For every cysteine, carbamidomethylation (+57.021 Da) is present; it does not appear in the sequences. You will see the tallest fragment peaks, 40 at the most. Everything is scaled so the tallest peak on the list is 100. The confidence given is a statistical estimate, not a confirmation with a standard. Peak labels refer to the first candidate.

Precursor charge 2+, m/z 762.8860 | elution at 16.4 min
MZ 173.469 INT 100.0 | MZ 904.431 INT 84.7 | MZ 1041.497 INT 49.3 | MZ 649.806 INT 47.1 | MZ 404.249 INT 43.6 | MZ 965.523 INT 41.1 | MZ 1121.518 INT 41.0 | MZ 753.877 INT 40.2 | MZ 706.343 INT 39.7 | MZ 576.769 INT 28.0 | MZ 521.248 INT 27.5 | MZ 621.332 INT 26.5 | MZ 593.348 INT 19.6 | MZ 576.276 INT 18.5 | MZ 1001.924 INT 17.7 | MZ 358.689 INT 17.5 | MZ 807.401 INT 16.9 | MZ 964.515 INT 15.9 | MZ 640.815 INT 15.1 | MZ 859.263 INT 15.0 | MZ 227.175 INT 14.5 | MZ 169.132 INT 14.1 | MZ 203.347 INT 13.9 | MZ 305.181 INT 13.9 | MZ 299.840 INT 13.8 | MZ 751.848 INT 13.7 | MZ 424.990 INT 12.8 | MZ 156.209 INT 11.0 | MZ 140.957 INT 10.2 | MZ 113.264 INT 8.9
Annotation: 227.175 [b2], 305.181 [y3], 404.249 [y4], 521.248 [y10^2+], 576.276 [y11-18^2+], 576.769 [y11-17^2+], 621.332 [b5], 649.806 [y12^2+], 706.343 [y13^2+], 753.877 [prec-18^2+], 807.401 [b7], 904.431 [y9], 1041.497 [y10], 1121.518 [b10]
Likeliest peptide: LLEQHGEAQDVGTK
Confidence: possible
Alternatives: ILEQHGEAQDVGTK (possible)
Mass alone cannot separate the I and L versions.

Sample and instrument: In terms of species, the sample is from Schizosaccharomyces japonicus. Experimental condition: material: vegetative cells; genotype: Pab2-TurboID fusion; treatment: bait: Pab2-TurboID proximity labeling; extract: streptavidin enrichment of biotinylated proteins. The peptides come from proteins digested with trypsin. Fragment spectra were generated by HCD and measured on Orbitrap Fusion.